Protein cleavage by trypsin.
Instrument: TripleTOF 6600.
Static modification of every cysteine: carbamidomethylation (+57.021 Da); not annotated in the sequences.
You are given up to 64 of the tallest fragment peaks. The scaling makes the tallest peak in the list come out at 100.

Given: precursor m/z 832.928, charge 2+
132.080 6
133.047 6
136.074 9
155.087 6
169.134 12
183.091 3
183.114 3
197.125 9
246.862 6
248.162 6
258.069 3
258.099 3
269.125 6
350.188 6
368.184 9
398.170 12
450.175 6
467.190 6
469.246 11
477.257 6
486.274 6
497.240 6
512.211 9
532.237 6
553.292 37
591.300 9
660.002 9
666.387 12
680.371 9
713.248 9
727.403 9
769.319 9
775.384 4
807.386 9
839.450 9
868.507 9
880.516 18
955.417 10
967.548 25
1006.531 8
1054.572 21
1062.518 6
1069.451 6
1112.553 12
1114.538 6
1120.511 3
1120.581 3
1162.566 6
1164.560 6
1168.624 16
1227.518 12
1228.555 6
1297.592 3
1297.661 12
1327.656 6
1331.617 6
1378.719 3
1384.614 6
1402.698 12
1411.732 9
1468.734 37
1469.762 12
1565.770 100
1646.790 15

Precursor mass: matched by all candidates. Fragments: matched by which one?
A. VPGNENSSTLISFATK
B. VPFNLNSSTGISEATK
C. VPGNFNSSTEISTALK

The answer is A. For the b and y ions, the match counts are 14 for A, 4 for B and 5 for C.

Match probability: 99%
Explained peaks:
169.13 a2
197.13 b2
248.16 y2
269.13 PGN internal
350.19 b4-H2O
398.17 PGNE internal
497.24 b5
512.21 PGNEN internal
553.29 y5
666.39 y6
880.52 y8
967.55 y9
1054.57 y10
1112.55 b11
1168.62 y11
1297.66 y12
1411.73 y13
1468.73 y14
1565.77 y15